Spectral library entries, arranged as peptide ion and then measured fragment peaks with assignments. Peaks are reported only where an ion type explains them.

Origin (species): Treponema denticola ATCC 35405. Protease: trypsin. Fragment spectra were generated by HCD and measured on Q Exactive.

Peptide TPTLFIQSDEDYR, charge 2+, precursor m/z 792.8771
120.081[47] "Imm-F" / 136.076[78] "Imm-Y" / 171.113[23] "a2"
175.119[46] "y1" / 181.097[17] "b2-H2O" / 187.144[12] "TL-CO internal"
197.129[13] "TL-H2O internal" / 199.108[32] "b2" / 215.139[24] "TL internal"
282.145[24] "b3-H2O" / 300.156[18] "b3" / 338.183[100] "y2"
582.254[33] "y4" / 697.282[13] "y5" / 784.314[12] "y6"
912.370[14] "y7" / 1025.458[25] "y8" / 1172.523[25] "y9"
How sure: high, 90%